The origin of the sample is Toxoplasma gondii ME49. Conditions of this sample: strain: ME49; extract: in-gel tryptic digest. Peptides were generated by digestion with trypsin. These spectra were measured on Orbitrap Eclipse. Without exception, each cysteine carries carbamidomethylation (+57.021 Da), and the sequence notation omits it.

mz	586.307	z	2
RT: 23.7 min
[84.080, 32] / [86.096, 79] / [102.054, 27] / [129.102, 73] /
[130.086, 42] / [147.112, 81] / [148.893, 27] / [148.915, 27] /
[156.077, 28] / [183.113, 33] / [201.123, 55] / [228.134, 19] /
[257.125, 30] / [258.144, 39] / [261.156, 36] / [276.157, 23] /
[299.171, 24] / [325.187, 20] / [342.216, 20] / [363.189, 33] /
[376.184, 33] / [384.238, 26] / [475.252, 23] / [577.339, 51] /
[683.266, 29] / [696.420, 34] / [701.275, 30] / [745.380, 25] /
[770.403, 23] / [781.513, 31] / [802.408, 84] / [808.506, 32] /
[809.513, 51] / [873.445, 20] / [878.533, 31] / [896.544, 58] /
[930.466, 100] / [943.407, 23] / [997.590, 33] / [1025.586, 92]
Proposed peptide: AGLGAGGNVVDNK [0.99]
Theoretical neutral mass: 1170.5993 Da
Share of listed intensity explained: 43%
Backbone bonds with an ion: 8 of 12
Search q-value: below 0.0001
From protein: non-specific serine/threonine protein kinase (CDPK9, A0A125YFH6)
Neutral mass: 1170.599 Da
Labelled peaks: 84.080 [Imm-K-17], 86.096 [Imm-L/I], 129.102 [y1-18], 130.086 [y1-17], 147.112 [y1], 228.134 [int GLG], 261.156 [y2], 299.171 [b4], 376.184 [y3], 475.252 [y4], 745.380 [y7], 802.408 [y8], 873.445 [y9], 930.466 [y10]